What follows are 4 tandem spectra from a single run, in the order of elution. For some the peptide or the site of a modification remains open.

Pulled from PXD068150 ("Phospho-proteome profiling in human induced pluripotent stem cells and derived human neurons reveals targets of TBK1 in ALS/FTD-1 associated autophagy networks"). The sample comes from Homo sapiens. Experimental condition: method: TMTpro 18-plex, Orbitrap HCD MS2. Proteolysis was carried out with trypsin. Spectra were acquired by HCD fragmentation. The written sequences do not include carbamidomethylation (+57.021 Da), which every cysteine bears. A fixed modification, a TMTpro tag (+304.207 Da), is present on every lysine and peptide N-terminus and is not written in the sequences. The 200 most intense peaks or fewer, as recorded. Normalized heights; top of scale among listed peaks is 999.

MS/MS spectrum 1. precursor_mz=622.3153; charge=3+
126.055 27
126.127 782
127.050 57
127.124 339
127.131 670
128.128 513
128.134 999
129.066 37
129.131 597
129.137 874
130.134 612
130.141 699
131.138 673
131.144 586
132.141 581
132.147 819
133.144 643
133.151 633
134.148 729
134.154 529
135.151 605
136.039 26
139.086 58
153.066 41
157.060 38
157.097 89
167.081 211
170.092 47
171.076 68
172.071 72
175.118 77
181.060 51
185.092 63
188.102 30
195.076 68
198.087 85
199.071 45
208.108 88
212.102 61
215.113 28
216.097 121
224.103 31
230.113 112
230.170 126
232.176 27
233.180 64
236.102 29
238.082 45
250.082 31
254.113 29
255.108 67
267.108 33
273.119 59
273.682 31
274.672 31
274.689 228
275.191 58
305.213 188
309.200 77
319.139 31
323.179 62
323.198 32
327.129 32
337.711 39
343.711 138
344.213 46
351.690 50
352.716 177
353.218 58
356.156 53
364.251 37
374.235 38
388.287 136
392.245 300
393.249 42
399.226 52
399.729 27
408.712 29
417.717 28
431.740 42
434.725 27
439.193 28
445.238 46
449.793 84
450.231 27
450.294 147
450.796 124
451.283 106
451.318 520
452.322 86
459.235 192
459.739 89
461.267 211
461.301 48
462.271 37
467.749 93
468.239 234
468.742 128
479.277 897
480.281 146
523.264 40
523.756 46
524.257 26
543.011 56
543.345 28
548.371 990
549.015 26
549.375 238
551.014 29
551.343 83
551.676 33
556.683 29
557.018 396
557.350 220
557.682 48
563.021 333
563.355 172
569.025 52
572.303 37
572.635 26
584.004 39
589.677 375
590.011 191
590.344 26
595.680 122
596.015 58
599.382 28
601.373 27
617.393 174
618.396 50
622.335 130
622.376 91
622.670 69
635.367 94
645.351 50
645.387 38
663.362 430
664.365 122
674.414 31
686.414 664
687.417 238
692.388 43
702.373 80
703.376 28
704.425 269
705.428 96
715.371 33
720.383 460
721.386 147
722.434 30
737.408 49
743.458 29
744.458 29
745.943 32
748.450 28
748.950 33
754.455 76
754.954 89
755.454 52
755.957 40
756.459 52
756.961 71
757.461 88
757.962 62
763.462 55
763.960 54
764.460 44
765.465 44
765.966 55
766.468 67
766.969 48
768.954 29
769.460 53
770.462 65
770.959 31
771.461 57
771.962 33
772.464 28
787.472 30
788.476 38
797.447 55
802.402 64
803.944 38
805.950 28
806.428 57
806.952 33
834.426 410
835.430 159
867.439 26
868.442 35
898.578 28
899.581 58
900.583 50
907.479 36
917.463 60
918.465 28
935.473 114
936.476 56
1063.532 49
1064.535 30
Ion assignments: 126.127 [reporter ion]; 127.124 [reporter ion]; 127.131 [reporter ion]; 128.128 [reporter ion]; 128.134 [reporter ion]; 129.131 [reporter ion]; 129.137 [reporter ion]; 130.134 [reporter ion]; 130.141 [reporter ion]; 131.138 [reporter ion]; 131.144 [reporter ion]; 132.141 [reporter ion]; 132.147 [reporter ion]; 133.144 [reporter ion]; 133.151 [reporter ion]; 134.148 [reporter ion]; 134.154 [reporter ion]; 135.151 [reporter ion]; 157.097 [int(SP-CO)]; 167.081 [int(SP-H2O)]; 172.071 [int(GN)]; 185.092 [int(SP)]; 188.102 [int(NT-CO)]; 198.087 [int(NT-H2O)]; 212.102 [int(TQ-H2O)]; 216.097 [int(NT)]; 230.113 [int(TQ)]; 255.108 [int(GNT-H2O)]; 273.119 [int(GNT)]; 274.689 [y2 2+]; 275.191 [y2 2+ M+1]; 305.213 [tag ion]; 309.200 [y3-H3PO4 2+]; 352.716 [y4-H3PO4 2+]; 353.218 [y4-H3PO4 2+ M+1]; 356.156 [int(PSGN)]; 364.251 [a1]; 392.245 [b1]; 393.249 [b1 M+1]; 451.283 [a2]; 451.318 [y1]; 452.322 [y1 M+1]; 461.267 [b2-H2O]; 462.271 [b2-H2O M+1]; 479.277 [b2]; 480.281 [b2 M+1]; 548.371 [y2]; 549.375 [y2 M+1]; 617.393 [y3-H3PO4]; 618.396 [y3-H3PO4 M+1]; 635.367 [a4]; 645.351 [b4-H2O]; 663.362 [b4]; 664.365 [b4 M+1]; 692.388 [a5]; 702.373 [b5-H2O]; 703.376 [b5-H2O M+1]; 704.425 [y4-H3PO4]; 705.428 [y4-H3PO4 M+1]; 715.371 [y3]; 720.383 [b5]; 721.386 [b5 M+1]; 802.402 [y4]; 806.428 [a6]; 834.426 [b6]; 835.430 [b6 M+1]; 907.479 [a7]; 917.463 [b7-H2O]; 918.465 [b7-H2O M+1]; 935.473 [b7]; 936.476 [b7 M+1]; 1063.532 [b8]; 1064.535 [b8 M+1]
Peptide: SSPSGNTQSS[+79.9663]PK
P(correct): 99%
Other contenders: none
Chemical formula: C62[13C]14H128N17[15N]4O30P; Calculated monoisotopic mass: 1863.9225 Da; Bond coverage: 10 of 11

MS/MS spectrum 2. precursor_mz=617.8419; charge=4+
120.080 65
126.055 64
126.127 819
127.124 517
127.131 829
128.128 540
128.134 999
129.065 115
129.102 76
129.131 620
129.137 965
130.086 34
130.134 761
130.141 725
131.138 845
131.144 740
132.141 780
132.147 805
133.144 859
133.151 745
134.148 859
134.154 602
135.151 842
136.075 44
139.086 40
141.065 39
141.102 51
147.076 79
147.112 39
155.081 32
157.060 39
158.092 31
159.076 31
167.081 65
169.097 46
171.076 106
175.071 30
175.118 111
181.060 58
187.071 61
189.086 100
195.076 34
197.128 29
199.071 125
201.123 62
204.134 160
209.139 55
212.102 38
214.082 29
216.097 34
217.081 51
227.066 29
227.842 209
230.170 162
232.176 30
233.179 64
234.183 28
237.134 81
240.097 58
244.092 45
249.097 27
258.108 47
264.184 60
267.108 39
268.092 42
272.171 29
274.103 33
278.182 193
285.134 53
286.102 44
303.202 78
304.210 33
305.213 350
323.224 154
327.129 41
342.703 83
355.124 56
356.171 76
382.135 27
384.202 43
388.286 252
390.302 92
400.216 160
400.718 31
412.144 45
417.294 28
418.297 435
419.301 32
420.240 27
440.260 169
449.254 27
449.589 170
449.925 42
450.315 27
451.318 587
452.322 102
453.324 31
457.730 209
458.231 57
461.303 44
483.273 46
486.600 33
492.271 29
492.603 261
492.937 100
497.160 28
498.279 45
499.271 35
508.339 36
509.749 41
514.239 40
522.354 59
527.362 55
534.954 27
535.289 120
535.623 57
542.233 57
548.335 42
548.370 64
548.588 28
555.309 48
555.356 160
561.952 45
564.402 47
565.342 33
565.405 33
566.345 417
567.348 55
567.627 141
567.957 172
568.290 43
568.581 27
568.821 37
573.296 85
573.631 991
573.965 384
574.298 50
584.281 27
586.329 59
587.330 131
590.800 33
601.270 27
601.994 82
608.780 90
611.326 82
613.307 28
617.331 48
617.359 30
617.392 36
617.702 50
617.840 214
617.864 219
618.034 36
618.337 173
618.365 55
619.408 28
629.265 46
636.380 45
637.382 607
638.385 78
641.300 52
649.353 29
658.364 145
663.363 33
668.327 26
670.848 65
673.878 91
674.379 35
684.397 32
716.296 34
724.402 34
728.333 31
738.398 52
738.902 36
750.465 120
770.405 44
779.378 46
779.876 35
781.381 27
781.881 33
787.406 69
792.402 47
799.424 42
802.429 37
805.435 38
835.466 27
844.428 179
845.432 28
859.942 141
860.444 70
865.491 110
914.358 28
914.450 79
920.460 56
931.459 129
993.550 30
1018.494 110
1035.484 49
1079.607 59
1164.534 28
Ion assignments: 126.127 [reporter ion]; 127.124 [reporter ion]; 127.131 [reporter ion]; 128.128 [reporter ion]; 128.134 [reporter ion]; 129.131 [reporter ion]; 129.137 [reporter ion]; 130.134 [reporter ion]; 130.141 [reporter ion]; 131.138 [reporter ion]; 131.144 [reporter ion]; 132.141 [reporter ion]; 132.147 [reporter ion]; 133.144 [reporter ion]; 133.151 [reporter ion]; 134.148 [reporter ion]; 134.154 [reporter ion]; 135.151 [reporter ion]; 159.076 [int(AD-CO)]; 187.071 [int(AD)]; 216.097 [int(QD-CO)]; 240.097 [int(EQ-H2O)]; 244.092 [int(QD)]; 249.097 [int(HE-H2O)]; 258.108 [int(EQ)]; 267.108 [int(HE)]; 278.182 [b2 2+]; 305.213 [tag ion]; 342.703 [b3 2+]; 382.135 [int(HED)]; 390.302 [a1]; 400.216 [b4 2+]; 400.718 [b4 2+ M+1]; 418.297 [b1]; 419.301 [b1 M+1]; 449.589 [b6 3+]; 449.925 [b6 3+ M+1]; 451.318 [y1]; 452.322 [y1 M+1]; 453.324 [y1 M+2]; 457.730 [b5 2+]; 458.231 [b5 2+ M+1]; 492.603 [b7 3+]; 492.937 [b7 3+ M+1]; 497.160 [int(HEDD)]; 527.362 [a2]; 535.289 [b8 3+]; 535.623 [b8 3+ M+1]; 548.335 [y2-H2O]; 555.356 [b2]; 566.345 [y2]; 567.348 [y2 M+1]; 573.631 [b9 3+]; 573.965 [b9 3+ M+1]; 574.298 [b9 3+ M+2]; 611.326 [b10 3+]; 617.840 [precursor 4+]; 637.382 [y3]; 638.385 [y3 M+1]; 663.363 [int(DDK)]; 673.878 [b6 2+]; 674.379 [b6 2+ M+1]; 684.397 [b3]; 738.398 [b7 2+]; 738.902 [b7 2+ M+1]; 750.465 [y4]; 792.402 [int(EDDK)]; 799.424 [b4]; 802.429 [b8 2+]; 805.435 [int(DKEQ)]; 835.466 [y9 2+]; 859.942 [b9 2+]; 860.444 [b9 2+ M+1]; 865.491 [y5]; 914.450 [b5]; 993.550 [y6]
Peptide: LHEDDKEQDIADK
P(correct): 99%
Other contenders: none
Chemical formula: C88[13C]21H177N21[15N]6O36; Calculated monoisotopic mass: 2467.3376 Da; Bond coverage: 12 of 12

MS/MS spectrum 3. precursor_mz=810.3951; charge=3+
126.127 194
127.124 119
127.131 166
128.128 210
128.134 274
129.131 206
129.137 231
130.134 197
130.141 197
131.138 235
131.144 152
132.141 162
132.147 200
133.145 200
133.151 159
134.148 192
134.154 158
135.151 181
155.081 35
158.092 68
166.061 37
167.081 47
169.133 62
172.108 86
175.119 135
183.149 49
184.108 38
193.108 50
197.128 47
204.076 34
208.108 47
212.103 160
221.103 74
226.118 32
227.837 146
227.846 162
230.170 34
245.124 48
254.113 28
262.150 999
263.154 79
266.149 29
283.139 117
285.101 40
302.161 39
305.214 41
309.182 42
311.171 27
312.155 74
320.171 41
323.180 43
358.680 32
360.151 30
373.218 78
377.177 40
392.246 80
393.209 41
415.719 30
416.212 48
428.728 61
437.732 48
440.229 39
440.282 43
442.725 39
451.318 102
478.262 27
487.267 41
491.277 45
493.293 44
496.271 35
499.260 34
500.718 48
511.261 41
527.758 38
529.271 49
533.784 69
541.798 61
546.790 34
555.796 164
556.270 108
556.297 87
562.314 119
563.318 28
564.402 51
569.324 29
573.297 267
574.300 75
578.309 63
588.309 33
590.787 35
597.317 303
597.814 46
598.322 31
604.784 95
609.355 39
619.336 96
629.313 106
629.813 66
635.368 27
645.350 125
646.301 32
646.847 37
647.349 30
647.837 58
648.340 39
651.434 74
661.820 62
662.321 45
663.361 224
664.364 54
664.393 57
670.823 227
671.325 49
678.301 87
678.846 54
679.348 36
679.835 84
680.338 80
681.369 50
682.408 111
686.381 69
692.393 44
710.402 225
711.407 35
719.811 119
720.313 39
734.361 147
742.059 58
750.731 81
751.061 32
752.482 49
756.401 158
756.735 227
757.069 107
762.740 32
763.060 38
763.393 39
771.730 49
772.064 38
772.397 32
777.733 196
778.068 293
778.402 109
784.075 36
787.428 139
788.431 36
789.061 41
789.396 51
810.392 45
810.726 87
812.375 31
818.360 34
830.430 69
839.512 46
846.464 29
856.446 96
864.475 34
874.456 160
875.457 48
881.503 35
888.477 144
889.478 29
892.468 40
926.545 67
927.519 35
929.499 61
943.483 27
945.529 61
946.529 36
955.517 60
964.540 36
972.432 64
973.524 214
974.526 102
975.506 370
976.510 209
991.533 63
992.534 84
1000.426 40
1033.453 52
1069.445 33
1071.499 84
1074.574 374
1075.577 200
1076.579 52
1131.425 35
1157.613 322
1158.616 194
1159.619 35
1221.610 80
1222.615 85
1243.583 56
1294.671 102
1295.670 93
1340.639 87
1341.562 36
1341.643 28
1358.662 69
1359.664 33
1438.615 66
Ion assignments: 126.127 [reporter ion]; 127.124 [reporter ion]; 127.131 [reporter ion]; 128.128 [reporter ion]; 128.134 [reporter ion]; 129.131 [reporter ion]; 129.137 [reporter ion]; 130.134 [reporter ion]; 130.141 [reporter ion]; 131.138 [reporter ion]; 131.144 [reporter ion]; 132.141 [reporter ion]; 132.147 [reporter ion]; 133.145 [reporter ion]; 133.151 [reporter ion]; 134.148 [reporter ion]; 134.154 [reporter ion]; 135.151 [reporter ion]; 158.092 [y1-NH3]; 169.133 [int(PV-CO)]; 175.119 [y1]; 184.108 [int(PN-CO)]; 197.128 [int(PV)]; 212.103 [int(PN)]; 245.124 [y2-NH3]; 262.150 [y2]; 263.154 [y2 M+1]; 285.101 [int(HM[+15.9949])]; 305.214 [tag ion]; 311.171 [int(PNV)]; 312.155 [int(PVD)]; 360.151 [y3-NH3]; 377.177 [y3]; 392.246 [b1]; 493.293 [b2]; 555.796 [b8-H3PO4 2+]; 556.270 [y5-NH3]; 556.297 [b8-H3PO4 2+ M+1]; 562.314 [b3-H3PO4]; 563.318 [b3-H3PO4 M+1]; 573.297 [y5]; 574.300 [y5 M+1]; 604.784 [b8 2+]; 629.313 [b9-H3PO4 2+]; 629.813 [b9-H3PO4 2+ M+1]; 646.301 [y17 3+]; 647.837 [y12-CH4SO 2+]; 648.340 [y12-CH4SO 2+ M+1]; 663.361 [b4-H3PO4]; 664.364 [b4-H3PO4 M+1]; 678.301 [b9 2+]; 678.846 [b10-H3PO4 2+]; 679.348 [b10-H3PO4 2+ M+1]; 679.835 [y12 2+]; 680.338 [y12 2+ M+1]; 686.381 [y6]; 777.733 [precursor-H3PO4 3+]; 778.068 [precursor-H3PO4 3+ M+1]; 778.402 [precursor-H3PO4 3+ M+2]; 787.428 [y7]; 788.431 [y7 M+1]; 789.061 [precursor-CH4SO 3+]; 789.396 [precursor-CH4SO 3+ M+1]; 810.392 [precursor 3+]; 810.726 [precursor 3+ M+1]; 874.456 [b6-H3PO4]; 875.457 [b6-H3PO4 M+1]; 888.477 [y8]; 889.478 [y8 M+1]; 972.432 [b6]; 973.524 [b7-H3PO4]; 974.526 [b7-H3PO4 M+1]; 975.506 [y9]; 976.510 [y9 M+1]; 1071.499 [b7]; 1074.574 [y10]; 1075.577 [y10 M+1]; 1076.579 [y10 M+2]; 1157.613 [y11-CH4SO]; 1158.616 [y11-CH4SO M+1]; 1159.619 [y11-CH4SO M+2]; 1221.610 [y11]; 1222.615 [y11 M+1]; 1294.671 [y12-CH4SO]; 1295.670 [y12-CH4SO M+1]; 1358.662 [y12]; 1359.664 [y12 M+1]
Peptide: STS[+79.9663]TPNVHM[+15.9949]VSTTLPVDSR
P(correct): 55%
Other contenders: STST[+79.9663]PNVHM[+15.9949]VSTTLPVDSR 40%
Same sequence; the site is what is uncertain.

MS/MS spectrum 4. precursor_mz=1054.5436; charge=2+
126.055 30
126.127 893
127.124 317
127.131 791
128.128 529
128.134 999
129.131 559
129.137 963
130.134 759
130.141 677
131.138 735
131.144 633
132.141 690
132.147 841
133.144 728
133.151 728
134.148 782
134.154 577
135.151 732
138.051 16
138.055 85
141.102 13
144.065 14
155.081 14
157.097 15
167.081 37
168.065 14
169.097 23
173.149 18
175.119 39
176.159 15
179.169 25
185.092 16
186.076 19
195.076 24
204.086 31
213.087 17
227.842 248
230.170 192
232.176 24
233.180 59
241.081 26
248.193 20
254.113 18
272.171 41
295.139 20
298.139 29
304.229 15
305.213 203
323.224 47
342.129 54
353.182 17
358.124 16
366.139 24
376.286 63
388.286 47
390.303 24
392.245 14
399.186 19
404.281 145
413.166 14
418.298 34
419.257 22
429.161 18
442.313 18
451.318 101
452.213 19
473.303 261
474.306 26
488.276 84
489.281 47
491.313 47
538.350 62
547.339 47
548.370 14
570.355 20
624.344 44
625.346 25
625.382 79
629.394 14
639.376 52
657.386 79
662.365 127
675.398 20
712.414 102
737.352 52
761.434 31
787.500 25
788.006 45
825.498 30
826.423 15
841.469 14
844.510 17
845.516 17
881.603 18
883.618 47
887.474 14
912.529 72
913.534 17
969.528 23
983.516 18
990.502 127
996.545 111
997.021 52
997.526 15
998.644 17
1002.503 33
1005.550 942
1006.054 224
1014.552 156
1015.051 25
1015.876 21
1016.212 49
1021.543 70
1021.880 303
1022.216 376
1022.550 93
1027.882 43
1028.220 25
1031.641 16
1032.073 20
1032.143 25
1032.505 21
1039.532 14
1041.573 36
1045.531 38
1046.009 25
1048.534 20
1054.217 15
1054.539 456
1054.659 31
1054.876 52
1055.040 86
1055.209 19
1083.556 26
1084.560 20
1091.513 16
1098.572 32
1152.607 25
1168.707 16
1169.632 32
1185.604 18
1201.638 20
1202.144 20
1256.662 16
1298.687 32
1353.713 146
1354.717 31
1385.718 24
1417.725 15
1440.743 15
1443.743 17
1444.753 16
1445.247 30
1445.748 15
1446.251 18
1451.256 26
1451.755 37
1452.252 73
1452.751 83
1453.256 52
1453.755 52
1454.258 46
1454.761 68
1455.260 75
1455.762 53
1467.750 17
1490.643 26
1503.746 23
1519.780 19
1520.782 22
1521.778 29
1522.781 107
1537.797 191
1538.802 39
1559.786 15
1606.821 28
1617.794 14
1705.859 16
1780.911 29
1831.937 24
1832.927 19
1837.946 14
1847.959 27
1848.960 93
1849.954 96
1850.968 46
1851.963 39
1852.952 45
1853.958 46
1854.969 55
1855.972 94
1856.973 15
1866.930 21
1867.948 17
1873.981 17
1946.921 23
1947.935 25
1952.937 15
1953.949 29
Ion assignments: 126.127 [reporter ion]; 127.124 [reporter ion]; 127.131 [reporter ion]; 128.128 [reporter ion]; 128.134 [reporter ion]; 129.131 [reporter ion]; 129.137 [reporter ion]; 130.134 [reporter ion]; 130.141 [reporter ion]; 131.138 [reporter ion]; 131.144 [reporter ion]; 132.141 [reporter ion]; 132.147 [reporter ion]; 133.144 [reporter ion]; 133.151 [reporter ion]; 134.148 [reporter ion]; 134.154 [reporter ion]; 135.151 [reporter ion]; 305.213 [tag ion]; 376.286 [a1]; 404.281 [b1]; 451.318 [y1]; 473.303 [b2-H3PO4]; 474.306 [b2-H3PO4 M+1]; 538.350 [y2]; 570.355 [b3-H3PO4]; 625.382 [y3]; 657.386 [b4-H3PO4]; 712.414 [y4]; 737.352 [b4-H2O]; 825.498 [y5]; 841.469 [b6-H3PO4]; 912.529 [y6]; 913.534 [y6 M+1]; 969.528 [b7-H3PO4]; 1005.550 [precursor-H3PO4 2+]; 1006.054 [precursor-H3PO4 2+ M+1]; 1041.573 [y7]; 1045.531 [precursor-H2O 2+]; 1054.539 [precursor 2+]; 1055.040 [precursor 2+ M+1]; 1098.572 [b8-H3PO4]; 1152.607 [y8-NH3]; 1169.632 [y8]; 1185.604 [b9-H3PO4]; 1256.662 [y9]; 1298.687 [b10-H3PO4]; 1353.713 [y10]; 1354.717 [y10 M+1]; 1385.718 [b11-H3PO4]; 1440.743 [y11]; 1519.780 [y12-H2O]; 1520.782 [y12-NH3]; 1521.778 [y12-NH3 M+1]; 1537.797 [y12]; 1538.802 [y12 M+1]; 1559.786 [b13-H3PO4]; 1606.821 [y13-H3PO4]
Peptide: VS[+79.9663]PSPSQESLSSSK
P(correct): 90%
Other contenders: VSPS[+79.9663]PSQESLSSSK 5%
Same sequence; the site is what is uncertain.
Chemical formula: C74[13C]14H149N18[15N]4O34P; Calculated monoisotopic mass: 2107.0695 Da; Bond coverage: 13 of 13